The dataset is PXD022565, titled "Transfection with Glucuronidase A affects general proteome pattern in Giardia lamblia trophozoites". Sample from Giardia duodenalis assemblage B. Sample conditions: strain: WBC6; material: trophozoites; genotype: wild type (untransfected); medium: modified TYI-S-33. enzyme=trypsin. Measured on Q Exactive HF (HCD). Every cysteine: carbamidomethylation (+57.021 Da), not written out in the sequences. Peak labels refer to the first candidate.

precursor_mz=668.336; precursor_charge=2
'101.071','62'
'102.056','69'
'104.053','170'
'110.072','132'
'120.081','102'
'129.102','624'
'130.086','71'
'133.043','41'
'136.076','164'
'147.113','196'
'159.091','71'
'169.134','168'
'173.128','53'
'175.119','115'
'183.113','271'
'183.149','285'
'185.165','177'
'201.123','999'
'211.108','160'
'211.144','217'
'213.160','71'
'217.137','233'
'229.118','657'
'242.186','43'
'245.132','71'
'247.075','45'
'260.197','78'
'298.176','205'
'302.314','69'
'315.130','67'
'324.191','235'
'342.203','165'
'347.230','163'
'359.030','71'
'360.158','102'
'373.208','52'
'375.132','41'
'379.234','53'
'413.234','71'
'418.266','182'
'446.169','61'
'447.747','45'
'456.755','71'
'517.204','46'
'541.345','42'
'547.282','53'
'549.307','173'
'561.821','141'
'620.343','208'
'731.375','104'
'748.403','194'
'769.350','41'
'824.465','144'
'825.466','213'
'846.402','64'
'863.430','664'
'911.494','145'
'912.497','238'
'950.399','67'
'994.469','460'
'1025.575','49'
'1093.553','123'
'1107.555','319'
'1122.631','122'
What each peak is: y1 = 147.113 | y2 = 260.197 | y3 = 347.230 | y4 = 418.266 | y5 = 549.307 | y6 = 620.343 | y7 = 748.403 | y8 = 863.430 | y9 = 994.469 | y10 = 1107.555 | b2 = 229.118 | b3 = 342.203 | y1-H2O = 129.102 | y1-NH3 = 130.086 | y2-H2O = 242.186 | y7-NH3 = 731.375 | y8-NH3 = 846.402 | b2-H2O = 211.108 | b3-H2O = 324.191 | b7-H2O = 769.350 | a1 = 102.056 | a2 = 201.123 | VL-CO internal = 185.165 | VL internal = 213.160 | LM-CO internal = 217.137 | LM internal = 245.132 | MD internal = 247.075 | DQA internal = 315.130 | LMD internal = 360.158 | MDQ internal = 375.132 | MDQA internal = 446.169 | Imm-Q = 101.071 | Imm-M = 104.053
Leading candidate: EVLMDQAMASLK
Estimated confidence: high
Competing matches: none in contention
Elemental formula: C56H98N14O19S2; Theoretical neutral mass: 1334.6574 Da; Explained intensity: 66%; Backbone bonds with an ion: 10 of 11; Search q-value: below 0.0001; Protein match: Arginine deiminase (QR46_0147, A0A132P0G3); Protein positions: 90-101; Taxon: Giardia duodenalis; Neutral mass: 1334.657 Da; Stretches of unproven order: E1-V2